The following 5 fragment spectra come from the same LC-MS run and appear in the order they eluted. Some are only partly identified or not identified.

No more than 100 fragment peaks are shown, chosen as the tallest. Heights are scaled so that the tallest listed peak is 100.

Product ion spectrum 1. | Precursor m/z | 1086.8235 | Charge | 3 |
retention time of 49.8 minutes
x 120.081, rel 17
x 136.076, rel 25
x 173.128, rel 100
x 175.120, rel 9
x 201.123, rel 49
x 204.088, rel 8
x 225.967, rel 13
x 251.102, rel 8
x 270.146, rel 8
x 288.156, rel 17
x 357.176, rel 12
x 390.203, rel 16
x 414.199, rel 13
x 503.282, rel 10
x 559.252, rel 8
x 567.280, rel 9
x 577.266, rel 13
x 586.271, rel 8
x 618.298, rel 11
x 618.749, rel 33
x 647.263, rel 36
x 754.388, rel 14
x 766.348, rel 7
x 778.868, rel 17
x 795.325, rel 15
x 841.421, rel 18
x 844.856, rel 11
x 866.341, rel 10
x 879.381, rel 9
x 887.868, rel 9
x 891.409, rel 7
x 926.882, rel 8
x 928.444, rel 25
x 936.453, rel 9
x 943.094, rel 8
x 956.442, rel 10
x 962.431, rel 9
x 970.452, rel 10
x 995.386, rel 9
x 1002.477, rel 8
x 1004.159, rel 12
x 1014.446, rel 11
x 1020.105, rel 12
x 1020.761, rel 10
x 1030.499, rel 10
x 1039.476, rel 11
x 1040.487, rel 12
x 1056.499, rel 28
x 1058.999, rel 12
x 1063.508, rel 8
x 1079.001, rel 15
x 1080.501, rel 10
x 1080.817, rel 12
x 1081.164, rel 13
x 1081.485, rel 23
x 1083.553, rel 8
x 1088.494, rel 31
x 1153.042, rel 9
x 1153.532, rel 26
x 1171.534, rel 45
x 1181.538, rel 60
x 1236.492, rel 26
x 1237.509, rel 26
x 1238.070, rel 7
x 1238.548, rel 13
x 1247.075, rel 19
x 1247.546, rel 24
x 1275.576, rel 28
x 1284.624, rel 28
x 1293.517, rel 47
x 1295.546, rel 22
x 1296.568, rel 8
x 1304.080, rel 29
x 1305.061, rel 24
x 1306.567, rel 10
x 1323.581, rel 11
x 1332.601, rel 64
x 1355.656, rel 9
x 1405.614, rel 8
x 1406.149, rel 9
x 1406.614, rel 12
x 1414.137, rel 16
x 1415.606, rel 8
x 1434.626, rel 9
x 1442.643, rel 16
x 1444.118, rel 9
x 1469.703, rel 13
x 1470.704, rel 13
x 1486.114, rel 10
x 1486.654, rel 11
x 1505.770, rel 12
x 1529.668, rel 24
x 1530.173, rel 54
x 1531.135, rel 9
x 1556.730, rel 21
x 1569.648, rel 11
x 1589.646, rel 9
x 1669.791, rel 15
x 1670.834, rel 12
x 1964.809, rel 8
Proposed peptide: TVSSGYGGGMGMGGGGFELSNALDQSSGH(+57.02)LNEK
ID confidence: 75%
Peak identities: 120.081 (imm(F)), 136.076 (imm(Y)), 173.128 (a2), 201.123 (b2), 270.146 (b3-H2O), 288.156 (b3), 357.176 (b4-H2O), 390.203 (y3), 414.199 (b5-H2O), 503.282 (y4), 577.266 (b6-H2O), 586.271 (y10 2+), 754.388 (y6), 766.348 (b9), 778.868 (y14 2+), 841.421 (y7), 879.381 (b10-H2O), 891.409 (y16-NH3 2+), 928.444 (y8), 1030.499 (y19 2+), 1039.476 (y9-NH3), 1040.487 (y9-NH3 M+1), 1056.499 (y9), 1058.999 (y20 2+), 1079.001 (y21-NH3 2+), 1080.817 (parent-H2O 3+), 1081.164 (parent-NH3 3+), 1153.042 (y22 2+), 1153.532 (y10-H2O), 1171.534 (y10), 1181.538 (y23 2+), 1238.070 (y24-H2O 2+), 1238.548 (y24-NH3 2+), 1247.075 (y24 2+), 1275.576 (y25 2+), 1284.624 (y11), 1295.546 (y26-NH3 2+), 1304.080 (y26 2+), 1323.581 (y27-H2O 2+), 1332.601 (y27 2+), 1355.656 (y12), 1405.614 (y28-NH3 2+), 1414.137 (y28 2+), 1442.643 (y29 2+), 1469.703 (y13), 1470.704 (y13 M+1), 1529.668 (y31 2+), 1530.173 (y31 2+ M+1), 1556.730 (y14), 1589.646 (b18), 1669.791 (y15)

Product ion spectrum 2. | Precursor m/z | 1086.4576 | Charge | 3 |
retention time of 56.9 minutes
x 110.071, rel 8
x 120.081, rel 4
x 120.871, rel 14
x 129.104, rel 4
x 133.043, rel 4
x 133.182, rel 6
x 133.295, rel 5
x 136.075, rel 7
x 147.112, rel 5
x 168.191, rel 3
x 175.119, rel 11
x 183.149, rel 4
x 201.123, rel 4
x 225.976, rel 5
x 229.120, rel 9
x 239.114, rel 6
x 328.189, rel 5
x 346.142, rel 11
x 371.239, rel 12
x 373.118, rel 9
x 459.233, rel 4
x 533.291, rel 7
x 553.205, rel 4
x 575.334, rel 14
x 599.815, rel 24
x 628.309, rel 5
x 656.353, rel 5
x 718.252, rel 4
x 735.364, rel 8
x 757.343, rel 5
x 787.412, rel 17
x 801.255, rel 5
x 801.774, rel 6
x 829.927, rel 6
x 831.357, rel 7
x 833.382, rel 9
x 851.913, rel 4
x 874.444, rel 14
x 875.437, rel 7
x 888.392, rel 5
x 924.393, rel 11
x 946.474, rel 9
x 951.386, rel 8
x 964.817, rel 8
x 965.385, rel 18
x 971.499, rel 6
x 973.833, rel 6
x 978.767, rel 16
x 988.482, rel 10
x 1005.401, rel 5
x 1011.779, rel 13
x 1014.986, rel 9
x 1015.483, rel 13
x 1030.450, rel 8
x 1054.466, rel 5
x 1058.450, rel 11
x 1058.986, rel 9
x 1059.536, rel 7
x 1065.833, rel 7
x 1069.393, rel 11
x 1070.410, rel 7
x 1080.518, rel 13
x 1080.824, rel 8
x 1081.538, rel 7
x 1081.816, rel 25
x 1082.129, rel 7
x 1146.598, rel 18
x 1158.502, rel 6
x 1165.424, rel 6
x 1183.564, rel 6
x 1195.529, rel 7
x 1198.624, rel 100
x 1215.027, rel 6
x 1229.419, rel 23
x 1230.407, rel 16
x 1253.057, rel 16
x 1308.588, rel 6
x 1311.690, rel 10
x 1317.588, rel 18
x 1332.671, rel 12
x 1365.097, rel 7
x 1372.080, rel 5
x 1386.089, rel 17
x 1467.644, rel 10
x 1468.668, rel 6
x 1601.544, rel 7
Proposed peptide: THEEMM(+31.99)MFC(+57.02)PDC(+57.02)PTM(+15.99)IPLNSPDGFPVR
ID confidence: 15%
Other candidates: THEEMMM(+31.99)FC(+57.02)PDC(+57.02)PTM(+15.99)IPLNSPDGFPVR - 10%; THEEM(+31.99)MMFC(+57.02)PDC(+57.02)PTM(+15.99)IPLNSPDGFPVR - 10%
Same sequence; the site is what is uncertain.
Peak identities (top candidate): 110.071 (imm(H)), 120.081 (imm(F)), 133.043 (imm(C(cam))), 175.119 (y1), 239.114 (b2), 346.142 (internal PTM(+15.99)), 371.239 (y3), 373.118 (internal C(+57.02)PD), 575.334 (y5), 599.815 (y11 2+), 656.353 (y12 2+), 718.252 (internal PDC(+57.02)PTM(+15.99)), 787.412 (y7), 801.255 (b12 2+), 874.444 (y8), 964.817 (b15-H2O 2+), 973.833 (b15 2+), 988.482 (y9), 1014.986 (y18 2+), 1015.483 (y18 2+ M+1), 1069.393 (b8), 1198.624 (y11), 1229.419 (b9), 1311.690 (y12), 1372.080 (y23-H2O 2+), 1601.544 (b12)

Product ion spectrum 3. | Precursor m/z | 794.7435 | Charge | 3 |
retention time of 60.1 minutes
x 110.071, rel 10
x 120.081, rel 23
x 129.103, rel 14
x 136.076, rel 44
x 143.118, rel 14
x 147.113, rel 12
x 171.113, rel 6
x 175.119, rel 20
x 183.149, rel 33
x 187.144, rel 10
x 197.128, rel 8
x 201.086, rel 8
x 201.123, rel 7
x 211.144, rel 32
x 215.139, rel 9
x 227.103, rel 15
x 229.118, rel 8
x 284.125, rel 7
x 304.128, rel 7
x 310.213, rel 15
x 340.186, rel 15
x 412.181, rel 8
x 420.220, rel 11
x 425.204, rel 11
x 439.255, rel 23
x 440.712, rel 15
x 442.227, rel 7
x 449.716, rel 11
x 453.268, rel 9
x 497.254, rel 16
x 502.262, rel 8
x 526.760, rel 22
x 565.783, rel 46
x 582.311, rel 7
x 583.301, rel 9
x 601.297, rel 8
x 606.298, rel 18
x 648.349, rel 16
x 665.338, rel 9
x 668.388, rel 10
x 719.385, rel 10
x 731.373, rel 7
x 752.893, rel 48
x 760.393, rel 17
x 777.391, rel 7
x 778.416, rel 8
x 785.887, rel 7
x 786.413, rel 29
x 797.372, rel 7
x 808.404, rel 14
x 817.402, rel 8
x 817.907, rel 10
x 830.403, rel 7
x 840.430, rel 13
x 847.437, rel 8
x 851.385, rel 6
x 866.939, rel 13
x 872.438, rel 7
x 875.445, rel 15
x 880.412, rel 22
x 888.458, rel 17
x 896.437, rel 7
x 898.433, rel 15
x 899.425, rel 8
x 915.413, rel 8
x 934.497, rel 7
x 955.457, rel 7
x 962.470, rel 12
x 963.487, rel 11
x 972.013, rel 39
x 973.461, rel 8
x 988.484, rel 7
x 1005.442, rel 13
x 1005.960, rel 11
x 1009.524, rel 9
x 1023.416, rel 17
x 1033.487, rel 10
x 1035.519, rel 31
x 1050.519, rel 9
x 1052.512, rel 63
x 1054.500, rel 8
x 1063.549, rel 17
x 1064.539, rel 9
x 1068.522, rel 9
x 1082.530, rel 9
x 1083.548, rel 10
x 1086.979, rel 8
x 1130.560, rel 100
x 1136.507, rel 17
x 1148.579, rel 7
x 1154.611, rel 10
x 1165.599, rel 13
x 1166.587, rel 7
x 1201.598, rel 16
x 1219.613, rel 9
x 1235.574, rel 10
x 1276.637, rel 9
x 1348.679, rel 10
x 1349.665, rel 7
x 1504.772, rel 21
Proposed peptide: AVPLSNAN(+0.98)GAATLAPADQLWSASR
ID confidence: 65%
Other candidates: AVPLSN(+0.98)ANGAATLAPADQLWSASR - 30%
Same sequence; the site is what is uncertain.
Peak identities (top candidate): 143.118 (a2), 171.113 (b2), 175.119 (y1), 284.125 (internal PAD), 310.213 (internal VPL), 412.181 (internal PADQ), 420.220 (y4), 565.783 (y10 2+), 601.297 (y11 2+), 606.298 (y5), 719.385 (y6), 847.437 (y7), 896.437 (b10), 962.470 (y8), 1050.519 (b12-H2O), 1068.522 (b12), 1130.560 (y10), 1201.598 (y11)

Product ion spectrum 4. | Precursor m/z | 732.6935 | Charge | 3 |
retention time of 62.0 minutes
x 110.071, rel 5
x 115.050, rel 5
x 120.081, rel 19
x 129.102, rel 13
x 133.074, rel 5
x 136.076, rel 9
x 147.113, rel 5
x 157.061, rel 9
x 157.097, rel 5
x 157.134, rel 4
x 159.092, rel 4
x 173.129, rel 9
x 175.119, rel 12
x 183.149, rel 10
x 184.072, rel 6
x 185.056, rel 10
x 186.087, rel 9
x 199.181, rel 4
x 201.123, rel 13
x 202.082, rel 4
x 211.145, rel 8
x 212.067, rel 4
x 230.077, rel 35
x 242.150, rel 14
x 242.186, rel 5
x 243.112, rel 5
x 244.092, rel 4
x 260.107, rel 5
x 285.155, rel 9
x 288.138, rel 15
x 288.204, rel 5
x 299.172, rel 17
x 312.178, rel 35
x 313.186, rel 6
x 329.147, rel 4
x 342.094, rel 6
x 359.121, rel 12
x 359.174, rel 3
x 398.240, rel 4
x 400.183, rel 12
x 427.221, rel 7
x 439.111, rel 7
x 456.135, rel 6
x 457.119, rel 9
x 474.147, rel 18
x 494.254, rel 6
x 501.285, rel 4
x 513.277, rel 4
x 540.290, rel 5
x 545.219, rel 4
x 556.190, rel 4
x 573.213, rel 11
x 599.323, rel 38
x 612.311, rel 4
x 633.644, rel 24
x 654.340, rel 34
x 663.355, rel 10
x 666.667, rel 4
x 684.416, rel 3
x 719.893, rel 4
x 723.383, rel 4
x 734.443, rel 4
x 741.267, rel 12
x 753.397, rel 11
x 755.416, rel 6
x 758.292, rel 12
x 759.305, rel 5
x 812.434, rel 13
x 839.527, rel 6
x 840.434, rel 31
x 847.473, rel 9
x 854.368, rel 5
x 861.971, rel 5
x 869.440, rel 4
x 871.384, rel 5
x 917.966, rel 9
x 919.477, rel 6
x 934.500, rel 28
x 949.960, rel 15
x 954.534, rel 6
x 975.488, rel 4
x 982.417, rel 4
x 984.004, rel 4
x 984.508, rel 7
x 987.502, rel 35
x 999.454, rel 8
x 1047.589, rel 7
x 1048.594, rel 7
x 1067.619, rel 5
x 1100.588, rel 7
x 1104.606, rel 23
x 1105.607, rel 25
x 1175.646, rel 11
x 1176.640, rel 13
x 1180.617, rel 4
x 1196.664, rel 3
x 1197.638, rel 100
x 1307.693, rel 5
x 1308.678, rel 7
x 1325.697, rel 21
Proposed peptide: NN(+0.98)EDVNAIQPLFSVNIDHR
ID confidence: 90%
Other candidates: N(+0.98)NEDVNAIQPLFSVNIDHR - 10%
Same sequence; the site is what is uncertain.
Molecular formula: C94H146N28O33 | Order taken from the database: N1-N2, V14-N15, I16-D17
Peak identities (top candidate): 110.071 (imm(H)), 120.081 (imm(F)), 175.119 (y1), 183.149 (internal PL-CO), 186.087 (internal NA), 202.082 (a2), 211.145 (internal PL), 212.067 (b2-H2O), 230.077 (b2), 242.150 (internal IQ), 285.155 (internal VNA), 299.172 (internal NAI), 312.178 (y2), 313.186 (internal AIQ), 329.147 (internal DVN), 342.094 (b3-NH3), 359.121 (b3), 398.240 (internal VNAI), 400.183 (internal DVNA), 456.135 (b4-H2O), 457.119 (b4-NH3), 474.147 (b4), 494.254 (y8 2+), 540.290 (y4), 545.219 (a5), 556.190 (b5-NH3), 573.213 (b5), 599.323 (y10 2+), 663.355 (y11 2+), 719.893 (y12 2+), 741.267 (b7-NH3), 753.397 (y6), 755.416 (y13 2+), 758.292 (b7), 812.434 (y14 2+), 840.434 (y7), 861.971 (y15 2+), 871.384 (b8), 919.477 (y16 2+), 975.488 (y17-NH3 2+), 982.417 (b9-NH3), 984.004 (y17 2+), 984.508 (y17 2+ M+1), 987.502 (y8), 1100.588 (y9), 1180.617 (y10-NH3), 1197.638 (y10), 1307.693 (y11-H2O), 1308.678 (y11-NH3), 1325.697 (y11)

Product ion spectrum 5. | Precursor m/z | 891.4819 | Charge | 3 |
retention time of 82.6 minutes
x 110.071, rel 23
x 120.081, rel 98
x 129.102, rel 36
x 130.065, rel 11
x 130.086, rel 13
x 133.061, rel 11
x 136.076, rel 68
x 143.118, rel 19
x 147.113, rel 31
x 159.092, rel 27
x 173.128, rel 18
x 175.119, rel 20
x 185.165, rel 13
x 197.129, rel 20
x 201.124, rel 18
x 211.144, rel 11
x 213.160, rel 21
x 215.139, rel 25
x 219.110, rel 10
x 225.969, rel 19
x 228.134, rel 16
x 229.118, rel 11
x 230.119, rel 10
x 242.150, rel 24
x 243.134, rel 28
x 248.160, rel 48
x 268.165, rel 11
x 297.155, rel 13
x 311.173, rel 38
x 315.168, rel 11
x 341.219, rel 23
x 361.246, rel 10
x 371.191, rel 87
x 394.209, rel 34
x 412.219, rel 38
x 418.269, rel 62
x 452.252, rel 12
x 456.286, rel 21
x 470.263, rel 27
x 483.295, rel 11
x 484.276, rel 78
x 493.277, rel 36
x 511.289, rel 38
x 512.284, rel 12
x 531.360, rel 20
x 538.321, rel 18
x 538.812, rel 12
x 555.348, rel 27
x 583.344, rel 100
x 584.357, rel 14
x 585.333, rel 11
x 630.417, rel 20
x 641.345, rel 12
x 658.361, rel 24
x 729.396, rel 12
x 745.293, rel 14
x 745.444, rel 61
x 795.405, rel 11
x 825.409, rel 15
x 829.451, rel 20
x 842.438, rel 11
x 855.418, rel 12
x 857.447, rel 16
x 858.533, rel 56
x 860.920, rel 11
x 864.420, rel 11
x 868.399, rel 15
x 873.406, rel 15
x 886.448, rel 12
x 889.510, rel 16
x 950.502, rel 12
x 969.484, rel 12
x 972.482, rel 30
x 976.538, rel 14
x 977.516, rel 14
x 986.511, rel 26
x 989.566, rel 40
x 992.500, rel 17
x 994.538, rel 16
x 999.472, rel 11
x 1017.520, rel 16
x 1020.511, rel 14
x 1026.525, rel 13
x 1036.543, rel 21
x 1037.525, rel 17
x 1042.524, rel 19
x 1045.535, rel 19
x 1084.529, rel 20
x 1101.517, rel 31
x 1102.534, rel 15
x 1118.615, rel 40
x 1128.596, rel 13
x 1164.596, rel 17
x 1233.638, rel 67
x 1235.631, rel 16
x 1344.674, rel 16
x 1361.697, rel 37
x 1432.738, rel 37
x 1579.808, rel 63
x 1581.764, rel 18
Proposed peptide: LEQLVPVNTVFAQDEMIDVIGITK
ID confidence: 75%
Peak identities: 120.081 (imm(F)), 129.102 (y1-H2O), 130.086 (y1-NH3), 147.113 (y1), 185.165 (internal LV-CO), 197.129 (internal VP), 201.124 (y4-NH3 2+), 213.160 (internal LV), 215.139 (a2), 219.110 (internal FA), 229.118 (internal ID), 242.150 (internal QL), 243.134 (b2), 248.160 (y2), 297.155 (internal VNT-H2O), 311.173 (internal PVN), 315.168 (internal VNT), 341.219 (internal QLV), 361.246 (y3), 371.191 (b3), 412.219 (internal PVNT), 418.269 (y4), 470.263 (internal EQLV), 484.276 (b4), 511.289 (internal PVNTV), 531.360 (y5), 555.348 (a5), 583.344 (b5), 630.417 (y6), 745.444 (y7), 858.533 (y8), 976.538 (b9-H2O), 977.516 (b9-NH3), 989.566 (y9), 994.538 (b9), 1036.543 (y19-H2O 2+), 1045.535 (y19 2+), 1118.615 (y10), 1233.638 (y11), 1344.674 (y12-NH3), 1361.697 (y12), 1432.738 (y13), 1579.808 (y14)

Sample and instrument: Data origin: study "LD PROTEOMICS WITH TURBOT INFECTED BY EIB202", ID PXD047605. The sample originates from Scophthalmus maximus. Experimental condition: material: liver lipid droplets; time: 48 hours post-injection; treatment: PBS injection (control). The proteins were cleaved with trypsin. MS instrument: Q Exactive HF | fragmentation: HCD.